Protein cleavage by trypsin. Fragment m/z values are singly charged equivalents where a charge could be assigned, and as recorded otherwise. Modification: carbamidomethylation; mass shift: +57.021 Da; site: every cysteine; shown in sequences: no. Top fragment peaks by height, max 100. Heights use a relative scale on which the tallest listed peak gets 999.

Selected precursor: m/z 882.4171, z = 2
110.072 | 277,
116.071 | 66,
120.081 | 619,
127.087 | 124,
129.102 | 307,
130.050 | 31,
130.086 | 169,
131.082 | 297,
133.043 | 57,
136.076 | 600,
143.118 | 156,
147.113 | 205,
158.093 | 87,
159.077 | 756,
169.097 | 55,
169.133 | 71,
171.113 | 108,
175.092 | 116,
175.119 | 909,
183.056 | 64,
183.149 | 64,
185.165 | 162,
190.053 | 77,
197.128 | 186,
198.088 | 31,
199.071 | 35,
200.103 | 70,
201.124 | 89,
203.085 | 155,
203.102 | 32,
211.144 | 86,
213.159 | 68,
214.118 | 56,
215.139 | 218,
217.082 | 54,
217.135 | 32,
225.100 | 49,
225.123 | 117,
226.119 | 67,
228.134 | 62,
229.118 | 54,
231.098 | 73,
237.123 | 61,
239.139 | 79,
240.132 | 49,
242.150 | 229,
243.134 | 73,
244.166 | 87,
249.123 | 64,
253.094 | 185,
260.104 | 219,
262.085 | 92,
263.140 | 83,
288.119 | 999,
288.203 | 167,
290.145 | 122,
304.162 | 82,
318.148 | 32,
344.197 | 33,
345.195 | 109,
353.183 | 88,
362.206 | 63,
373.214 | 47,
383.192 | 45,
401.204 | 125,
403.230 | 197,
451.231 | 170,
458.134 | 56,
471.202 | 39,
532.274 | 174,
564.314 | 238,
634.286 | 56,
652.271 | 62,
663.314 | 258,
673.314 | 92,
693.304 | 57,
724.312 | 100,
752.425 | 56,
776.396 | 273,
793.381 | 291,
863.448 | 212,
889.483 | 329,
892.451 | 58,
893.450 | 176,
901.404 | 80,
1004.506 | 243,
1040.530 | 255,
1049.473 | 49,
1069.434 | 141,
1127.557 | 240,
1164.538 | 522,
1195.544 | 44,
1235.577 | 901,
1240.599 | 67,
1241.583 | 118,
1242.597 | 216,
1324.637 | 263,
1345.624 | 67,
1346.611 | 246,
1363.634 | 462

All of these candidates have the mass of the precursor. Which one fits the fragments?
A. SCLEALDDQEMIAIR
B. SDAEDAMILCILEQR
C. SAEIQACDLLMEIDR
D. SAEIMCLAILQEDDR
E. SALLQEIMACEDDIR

C

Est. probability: 0.99
Identified fragments:
288.12	b3
175.12	y1
1235.58	y10
159.08	b2
1164.54	y9
1363.63	y11
889.48	y7
131.08	a2
776.40	y6
663.31	y5
1346.61	y11-NH3
1004.51	y8
242.15	int. IQ
215.14	int. EI-CO
403.23	y3
532.27	y4
401.20	b4
290.15	y2
225.12	int. EI-H2O
673.31	y11-H2O++
201.12	int. DL-CO
158.09	y1-NH3
243.13	int. EI
200.10	int. QA
1345.62	y11-H2O
133.04	immonium C(cam)
229.12	int. DL
383.19	b4-H2O